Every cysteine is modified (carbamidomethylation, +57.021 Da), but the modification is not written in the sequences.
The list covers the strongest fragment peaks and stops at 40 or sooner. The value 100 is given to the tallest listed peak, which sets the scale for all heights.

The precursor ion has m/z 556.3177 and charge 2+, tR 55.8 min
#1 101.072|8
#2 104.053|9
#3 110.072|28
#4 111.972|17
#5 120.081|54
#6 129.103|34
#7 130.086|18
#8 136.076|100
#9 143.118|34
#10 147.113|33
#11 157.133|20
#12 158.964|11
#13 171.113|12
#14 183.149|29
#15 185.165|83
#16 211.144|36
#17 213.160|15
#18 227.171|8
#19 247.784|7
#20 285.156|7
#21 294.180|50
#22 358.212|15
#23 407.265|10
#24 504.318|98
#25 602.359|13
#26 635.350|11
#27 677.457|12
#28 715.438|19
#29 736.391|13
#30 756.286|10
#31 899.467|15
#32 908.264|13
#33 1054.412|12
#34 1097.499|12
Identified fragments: {"M immonium": 104.053, "F immonium": 120.081, "y1-H2O": 129.103, "y1-NH3": 130.086, "Y immonium": 136.076, "y1": 147.113, "PL-CO internal": 183.149, "a2": 185.165, "PL internal": 211.144, "b2": 213.160, "y2": 294.180, "b3-H2O": 358.212, "y3": 407.265, "y4": 504.318, "y7": 899.467}
Matches:
  VLYTMPLFK | 0.99
Chemical formula: C55H86N10O12S
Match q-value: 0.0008
From protein: Apolipoprotein N-acyltransferase (lnt, S5ZNK4)
Position in protein: 468-476
Stretches of unproven order: V1-L2, Y3-M5

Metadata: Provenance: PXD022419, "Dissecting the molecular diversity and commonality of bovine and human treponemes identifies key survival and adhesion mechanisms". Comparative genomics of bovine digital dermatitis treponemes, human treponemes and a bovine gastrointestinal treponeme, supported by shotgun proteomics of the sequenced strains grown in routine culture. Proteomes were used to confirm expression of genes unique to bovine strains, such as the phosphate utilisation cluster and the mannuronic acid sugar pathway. Recorded for this sample: organism: Treponema pedis; material: cell pellet. Protease: trypsin. The measurements were made on Q Exactive.